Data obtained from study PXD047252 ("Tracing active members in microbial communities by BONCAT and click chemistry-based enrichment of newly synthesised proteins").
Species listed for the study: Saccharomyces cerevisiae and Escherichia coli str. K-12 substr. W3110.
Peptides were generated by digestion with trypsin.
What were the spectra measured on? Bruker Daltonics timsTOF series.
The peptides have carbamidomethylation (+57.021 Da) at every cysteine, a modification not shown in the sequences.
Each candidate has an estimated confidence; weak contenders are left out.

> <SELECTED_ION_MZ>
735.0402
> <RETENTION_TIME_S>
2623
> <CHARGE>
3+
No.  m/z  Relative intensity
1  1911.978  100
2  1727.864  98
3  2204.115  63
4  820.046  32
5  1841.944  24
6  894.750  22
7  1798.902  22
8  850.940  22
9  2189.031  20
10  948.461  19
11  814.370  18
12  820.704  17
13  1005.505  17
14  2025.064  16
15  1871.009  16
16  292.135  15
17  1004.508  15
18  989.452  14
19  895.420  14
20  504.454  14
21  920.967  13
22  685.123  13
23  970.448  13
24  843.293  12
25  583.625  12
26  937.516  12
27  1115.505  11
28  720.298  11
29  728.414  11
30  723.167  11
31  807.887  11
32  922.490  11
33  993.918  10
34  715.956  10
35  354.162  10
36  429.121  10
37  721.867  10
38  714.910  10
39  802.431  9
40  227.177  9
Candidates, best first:
1. ALDRDGKPFELEADGLLAIC	favoured
Annotation: 292.14 y2; 721.87 b13(2+); 807.89 b15(2+); 1727.86 b16; 920.97 b17(2+); 1911.98 b18; 2025.06 b19; 1004.51 b19-NH3(2+)